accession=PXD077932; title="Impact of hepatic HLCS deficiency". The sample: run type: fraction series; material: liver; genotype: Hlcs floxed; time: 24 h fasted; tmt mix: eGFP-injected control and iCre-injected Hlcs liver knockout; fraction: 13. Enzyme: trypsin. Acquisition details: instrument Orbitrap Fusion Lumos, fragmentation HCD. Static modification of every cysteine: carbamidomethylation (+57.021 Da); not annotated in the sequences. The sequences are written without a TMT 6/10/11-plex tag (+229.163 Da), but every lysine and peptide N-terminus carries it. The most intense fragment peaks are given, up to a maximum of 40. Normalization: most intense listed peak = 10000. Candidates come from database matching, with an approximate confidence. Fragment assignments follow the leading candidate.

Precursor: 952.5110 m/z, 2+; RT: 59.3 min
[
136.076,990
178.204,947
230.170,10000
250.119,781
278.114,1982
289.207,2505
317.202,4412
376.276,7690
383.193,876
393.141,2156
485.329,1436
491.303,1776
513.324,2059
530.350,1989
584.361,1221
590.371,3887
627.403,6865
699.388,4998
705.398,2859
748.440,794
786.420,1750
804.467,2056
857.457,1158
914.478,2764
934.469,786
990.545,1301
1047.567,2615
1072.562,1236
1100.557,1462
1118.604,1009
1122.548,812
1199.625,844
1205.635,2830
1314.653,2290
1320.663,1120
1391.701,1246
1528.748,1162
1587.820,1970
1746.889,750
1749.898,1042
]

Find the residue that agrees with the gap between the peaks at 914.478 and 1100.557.
Observed 186.079, residue mass 186.079, matched to tryptophan (W).

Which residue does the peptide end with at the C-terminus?
Lysine, i.e. K.

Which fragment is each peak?
y1 +K (376.276), y2 +D (491.303), y3 +V (590.371), y4 +D (705.398), y5 +V (804.467), y6 +W (990.545), y7 +G (1047.567), y8 +A (1118.604), y9 +S (1205.635), y10 +D (1320.663), y11 +A (1391.701), y13 +PV (1587.820), b1 +S (317.202), b3 +PV (513.324), b4 +A (584.361), b5 +D (699.388), b6 +S (786.420), b7 +A (857.457), b8 +G (914.478), b9 +W (1100.557), b10 +V (1199.625), b11 +D (1314.653), b13 +VD (1528.748), a1 (289.207), a3 (485.329), a9 (1072.562), internal-PVAD (383.193), tag ion (230.170)

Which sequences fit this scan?
- SPVADSAGWVDVDK: 0.99